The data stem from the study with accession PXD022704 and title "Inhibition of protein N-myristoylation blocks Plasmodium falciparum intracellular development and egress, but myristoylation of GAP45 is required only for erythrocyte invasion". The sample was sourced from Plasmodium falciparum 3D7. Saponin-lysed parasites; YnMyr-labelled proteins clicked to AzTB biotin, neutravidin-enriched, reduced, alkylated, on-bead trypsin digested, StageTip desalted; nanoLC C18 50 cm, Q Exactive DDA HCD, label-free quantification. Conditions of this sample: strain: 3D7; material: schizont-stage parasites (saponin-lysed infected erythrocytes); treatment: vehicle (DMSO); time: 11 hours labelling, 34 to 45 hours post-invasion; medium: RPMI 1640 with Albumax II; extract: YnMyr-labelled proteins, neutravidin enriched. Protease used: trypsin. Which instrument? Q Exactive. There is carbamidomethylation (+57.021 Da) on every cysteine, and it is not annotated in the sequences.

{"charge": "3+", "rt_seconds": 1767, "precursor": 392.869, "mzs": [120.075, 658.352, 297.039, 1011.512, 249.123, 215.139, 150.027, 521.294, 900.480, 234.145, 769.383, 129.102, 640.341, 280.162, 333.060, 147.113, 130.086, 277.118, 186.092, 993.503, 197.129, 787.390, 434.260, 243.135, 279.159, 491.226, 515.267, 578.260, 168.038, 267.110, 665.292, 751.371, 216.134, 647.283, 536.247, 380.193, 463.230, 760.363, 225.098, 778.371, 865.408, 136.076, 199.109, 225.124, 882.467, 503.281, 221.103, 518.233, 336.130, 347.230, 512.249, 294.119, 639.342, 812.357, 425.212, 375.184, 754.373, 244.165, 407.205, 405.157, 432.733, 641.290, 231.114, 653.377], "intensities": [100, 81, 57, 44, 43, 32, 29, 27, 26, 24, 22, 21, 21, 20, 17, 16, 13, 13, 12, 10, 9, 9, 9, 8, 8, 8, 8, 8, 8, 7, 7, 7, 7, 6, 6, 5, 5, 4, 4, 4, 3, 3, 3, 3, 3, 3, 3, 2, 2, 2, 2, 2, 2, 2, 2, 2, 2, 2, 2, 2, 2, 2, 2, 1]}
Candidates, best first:
  FELEHSSISK (confident, 99%)
Elemental formula: C52H81N13O18
Calculated mass: 1175.5823 Da
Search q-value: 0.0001
Protein: Voltage-dependent anion-selective channel protein, putative (PF3D7_1432100, Q8ILE3)
Species: Plasmodium falciparum
Order not shown by the fragments: none
Ion assignments: 129.102 y1-H2O, 130.086 y1-NH3, 147.113 y1, 215.139 internal EL-CO, 216.134 y2-H2O, 225.098 internal HS, 225.124 internal EL-H2O, 234.145 y2, 243.135 internal EL, 249.123 a2, 267.110 internal EH, 277.118 b2, 347.230 y3, 380.193 internal LEH, 425.212 internal HSSI, 434.260 y4, 463.230 b8-H2O++, 503.281 y5-H2O, 515.267 y9++, 521.294 y5, 640.341 y6-H2O, 658.352 y6, 769.383 y7-H2O, 787.390 y7, 812.357 b7-H2O, 882.467 y8-H2O, 900.480 y8, 1011.512 y9-H2O